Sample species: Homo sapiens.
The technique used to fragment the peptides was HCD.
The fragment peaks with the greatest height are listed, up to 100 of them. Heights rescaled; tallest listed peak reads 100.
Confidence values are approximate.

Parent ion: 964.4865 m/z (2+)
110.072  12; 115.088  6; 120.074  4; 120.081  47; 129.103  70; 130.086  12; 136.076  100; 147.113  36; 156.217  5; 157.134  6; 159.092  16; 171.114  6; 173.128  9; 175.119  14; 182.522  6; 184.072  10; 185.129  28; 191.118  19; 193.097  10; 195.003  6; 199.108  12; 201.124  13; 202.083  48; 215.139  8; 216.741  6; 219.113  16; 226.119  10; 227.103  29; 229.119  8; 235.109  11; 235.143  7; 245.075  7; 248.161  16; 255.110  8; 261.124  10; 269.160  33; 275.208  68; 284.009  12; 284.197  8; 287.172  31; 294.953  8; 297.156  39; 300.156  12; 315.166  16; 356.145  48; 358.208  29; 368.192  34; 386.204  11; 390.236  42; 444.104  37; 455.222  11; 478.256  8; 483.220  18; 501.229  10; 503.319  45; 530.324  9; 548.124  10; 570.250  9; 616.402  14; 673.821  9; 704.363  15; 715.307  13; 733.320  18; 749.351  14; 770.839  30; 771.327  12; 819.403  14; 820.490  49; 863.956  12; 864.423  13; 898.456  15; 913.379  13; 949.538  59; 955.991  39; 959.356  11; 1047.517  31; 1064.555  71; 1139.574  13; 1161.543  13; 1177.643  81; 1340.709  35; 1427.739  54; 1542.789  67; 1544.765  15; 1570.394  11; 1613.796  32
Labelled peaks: 147.113 -> y1 | 275.208 -> y2 | 390.236 -> y3 | 503.319 -> y4 | 616.402 -> y5 | 820.490 -> y7 | 949.538 -> y8 | 1064.555 -> y9 | 1177.643 -> y10 | 1340.709 -> y11 | 1427.739 -> y12 | 1542.789 -> y13 | 1613.796 -> y14 | 863.956 -> y15++ | 202.083 -> b3 | 315.166 -> b4 | 386.204 -> b5 | 501.229 -> b6 | 129.103 -> y1-H2O | 130.086 -> y1-NH3 | 898.456 -> y16-H2O++ | 184.072 -> b3-H2O | 297.156 -> b4-H2O | 368.192 -> b5-H2O | 483.220 -> b6-H2O | 570.250 -> b7-H2O | 733.320 -> b8-H2O | 287.172 -> a4 | 358.208 -> a5 | 157.134 -> int(LA-CO) | 173.128 -> int(SL-CO) | 185.129 -> int(LA) | 201.124 -> int(SL) | 229.119 -> int(LD) | 245.075 -> int(DE) | 300.156 -> int(LAD) | 120.081 -> imm. F | 136.076 -> imm. Y
Putative IDs:
  GGSLADSYLDEGFLLDKK [99%]
Modifications: none
Chemical formula: C86H134N20O30
Monoisotopic mass: 1926.9575 Da
Matched intensity: 65%
Bonds covered: 14 of 17
From protein: T-complex protein 1 subunit beta (CCT2, P78371)
Protein's organism: Homo sapiens
Residues whose order the peaks leave open: G1-S3, G12-F13